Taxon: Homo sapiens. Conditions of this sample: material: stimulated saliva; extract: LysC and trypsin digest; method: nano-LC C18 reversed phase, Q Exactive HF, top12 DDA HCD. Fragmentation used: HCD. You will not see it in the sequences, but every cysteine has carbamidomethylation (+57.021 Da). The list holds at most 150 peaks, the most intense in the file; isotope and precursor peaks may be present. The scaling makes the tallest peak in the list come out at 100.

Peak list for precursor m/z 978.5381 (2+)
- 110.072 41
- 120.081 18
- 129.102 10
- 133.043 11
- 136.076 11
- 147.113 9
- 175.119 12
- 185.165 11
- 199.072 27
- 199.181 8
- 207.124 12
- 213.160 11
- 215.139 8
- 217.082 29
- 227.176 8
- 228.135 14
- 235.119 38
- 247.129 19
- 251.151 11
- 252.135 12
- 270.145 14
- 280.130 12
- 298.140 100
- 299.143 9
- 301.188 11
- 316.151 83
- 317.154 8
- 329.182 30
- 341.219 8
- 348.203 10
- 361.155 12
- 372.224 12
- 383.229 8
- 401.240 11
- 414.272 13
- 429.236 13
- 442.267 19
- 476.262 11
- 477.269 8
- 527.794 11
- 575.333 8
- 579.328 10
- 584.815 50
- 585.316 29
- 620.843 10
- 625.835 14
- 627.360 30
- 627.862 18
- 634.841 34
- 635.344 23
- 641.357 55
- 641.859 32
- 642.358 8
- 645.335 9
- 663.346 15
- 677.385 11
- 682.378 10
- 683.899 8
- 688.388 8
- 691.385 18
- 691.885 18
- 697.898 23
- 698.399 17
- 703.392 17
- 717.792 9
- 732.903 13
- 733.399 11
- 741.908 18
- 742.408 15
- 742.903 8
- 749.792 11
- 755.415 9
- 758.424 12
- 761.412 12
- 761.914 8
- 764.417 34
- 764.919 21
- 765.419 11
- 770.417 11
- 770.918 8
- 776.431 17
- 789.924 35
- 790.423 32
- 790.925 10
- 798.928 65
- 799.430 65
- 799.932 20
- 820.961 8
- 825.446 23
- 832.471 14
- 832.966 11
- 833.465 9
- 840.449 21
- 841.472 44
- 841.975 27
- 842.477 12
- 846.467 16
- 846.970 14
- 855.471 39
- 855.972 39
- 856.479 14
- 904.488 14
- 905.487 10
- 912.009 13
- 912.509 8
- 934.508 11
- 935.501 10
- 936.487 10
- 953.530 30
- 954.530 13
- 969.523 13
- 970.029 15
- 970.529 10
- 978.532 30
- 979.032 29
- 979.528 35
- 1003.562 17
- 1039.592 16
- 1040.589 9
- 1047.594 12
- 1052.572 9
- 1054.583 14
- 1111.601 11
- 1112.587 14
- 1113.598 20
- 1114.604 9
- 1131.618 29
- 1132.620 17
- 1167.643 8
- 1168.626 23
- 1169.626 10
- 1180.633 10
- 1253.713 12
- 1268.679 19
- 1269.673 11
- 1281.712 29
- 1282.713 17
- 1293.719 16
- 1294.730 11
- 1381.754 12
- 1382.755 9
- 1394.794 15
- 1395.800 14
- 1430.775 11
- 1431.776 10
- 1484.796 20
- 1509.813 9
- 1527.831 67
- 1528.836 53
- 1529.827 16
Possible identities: {"ESVLPHLQVQHLTGGLID": "fairly confident"}
Modifications: none; Chemical formula: C87H142N24O27; Explained intensity: 66%; Backbone bonds with an ion: 16 of 17; Source protein: Envoplakin (EVPL, Q92817); Protein positions: 1929-1946; Species: Homo sapiens; Measured neutral mass: 1955.062 Da; Residues the ladder does not order: E1-S2
Annotated peaks: {"247.129": "y(2)", "688.388": "y(7)", "825.446": "y(8)", "1052.572": "y(10)", "1180.633": "y(11)", "1293.719": "y(12)", "1430.775": "y(13)", "1527.831": "y(14)", "764.417": "y(14)++", "820.961": "y(15)++", "217.082": "b(2)", "316.151": "b(3)", "429.236": "b(4)", "663.346": "b(6)", "776.431": "b(7)", "904.488": "b(8)", "1003.562": "b(9)", "1131.618": "b(10)", "1268.679": "b(11)", "634.841": "b(11)++", "1381.754": "b(12)", "691.385": "b(12)++", "741.908": "b(13)++", "770.417": "b(14)++", "798.928": "b(15)++", "855.471": "b(16)++", "912.009": "b(17)++", "936.487": "y(9)-NH3", "1509.813": "y(14)-H2O", "755.415": "y(14)-H2O++", "199.072": "b(2)-H2O", "298.140": "b(3)-H2O", "645.335": "b(6)-H2O", "758.424": "b(7)-H2O", "1113.598": "b(10)-H2O", "625.835": "b(11)-H2O++", "682.378": "b(12)-H2O++", "732.903": "b(13)-H2O++", "761.412": "b(14)-H2O++", "789.924": "b(15)-H2O++", "846.467": "b(16)-H2O++", "401.240": "a(4)", "969.523": "prec-H2O++", "978.532": "prec++", "185.165": "internal VL-CO", "199.181": "internal LI-CO", "207.124": "internal PH-CO", "213.160": "internal VL", "215.139": "internal LT", "227.176": "internal LI", "228.135": "internal QV", "235.119": "internal PH", "251.151": "internal HL", "329.182": "internal LTGG", "341.219": "internal LQV", "348.203": "internal LPH", "476.262": "internal PHLQ", "575.333": "internal PHLQV", "703.392": "internal PHLQVQ", "110.072": "Imm-H", "299.143": "b(3)-H2O 13C", "317.154": "b(3) 13C", "635.344": "b(11)++ 13C", "691.885": "b(12)++ 13C", "733.399": "b(13)-H2O++ 13C", "742.408": "b(13)++ 13C", "742.903": "b(13)++ 13C2", "761.914": "b(14)-H2O++ 13C", "764.919": "y(14)++ 13C", "765.419": "y(14)++ 13C2", "770.918": "b(14)++ 13C", "790.423": "b(15)-H2O++ 13C", "790.925": "b(15)-H2O++ 13C2", "799.430": "b(15)++ 13C", "799.932": "b(15)++ 13C2", "846.970": "b(16)-H2O++ 13C", "855.972": "b(16)++ 13C", "856.479": "b(16)++ 13C2", "905.487": "b(8) 13C", "912.509": "b(17)++ 13C", "970.029": "prec-H2O++ 13C", "970.529": "prec-H2O++ 13C2", "979.032": "prec++ 13C", "979.528": "prec++ 13C2", "1114.604": "b(10)-H2O 13C", "1132.620": "b(10) 13C", "1269.673": "b(11) 13C", "1294.730": "y(12) 13C", "1382.755": "b(12) 13C", "1431.776": "y(13) 13C", "1528.836": "y(14) 13C", "1529.827": "y(14) 13C2"}